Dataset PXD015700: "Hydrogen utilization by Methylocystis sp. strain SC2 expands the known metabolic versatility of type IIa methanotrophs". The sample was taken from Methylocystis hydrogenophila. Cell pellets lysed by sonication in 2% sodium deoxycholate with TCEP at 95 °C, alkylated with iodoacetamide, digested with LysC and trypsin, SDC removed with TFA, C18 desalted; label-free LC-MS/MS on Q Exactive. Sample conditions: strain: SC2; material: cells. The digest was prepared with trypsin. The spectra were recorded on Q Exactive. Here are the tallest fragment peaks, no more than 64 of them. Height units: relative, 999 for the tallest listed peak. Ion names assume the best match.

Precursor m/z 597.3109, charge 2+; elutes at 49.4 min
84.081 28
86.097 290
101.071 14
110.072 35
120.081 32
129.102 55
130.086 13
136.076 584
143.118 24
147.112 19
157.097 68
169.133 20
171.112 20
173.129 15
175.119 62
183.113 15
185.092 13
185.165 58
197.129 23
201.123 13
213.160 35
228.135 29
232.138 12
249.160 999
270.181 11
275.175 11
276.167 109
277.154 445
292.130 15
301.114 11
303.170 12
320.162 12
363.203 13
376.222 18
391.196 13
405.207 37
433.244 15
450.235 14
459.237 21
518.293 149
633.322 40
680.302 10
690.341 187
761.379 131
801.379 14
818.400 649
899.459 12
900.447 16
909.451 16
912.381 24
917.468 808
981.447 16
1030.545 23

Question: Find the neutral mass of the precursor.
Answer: 1192.607 Da, which is the difference m/z − 1.00728 multiplied by 2.

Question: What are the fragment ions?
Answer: 175.119: y_1 +R, 276.167: y_2 +T, 405.207: y_3 +E, 518.293: y_4 +I, 633.322: y_5 +D, 690.341: y_6 +G, 761.379: y_7 +A, 818.400: y_8 +G, 917.468: y_9 +V, 459.237: y_9++, 1030.545: y_10 +I, 277.154: b_2 +YI, 376.222: b_3 +V, 433.244: b_4 +G, 801.379: y_8-NH3, 899.459: y_9-H2O, 450.235: y_9-H2O++, 900.447: b_9-H2O, 249.160: a_2, 129.102: int. VG-CO, 157.097: int. VG, 185.165: int. IV-CO, 213.160: int. IV, 228.135: int. VGA, 270.181: int. IVG, 301.114: int. GAGD, 86.097: immonium L/I, 136.076: immonium Y

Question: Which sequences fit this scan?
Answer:
#1 YIVGAGDIETR [0.99]

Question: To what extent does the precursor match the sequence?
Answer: Theory gives m/z 597.3117; the error is then -1.3 ppm.

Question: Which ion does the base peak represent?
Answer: That peak, m/z 249.160, is a_2: the first 2 residues (YI), charge 1+, minus CO.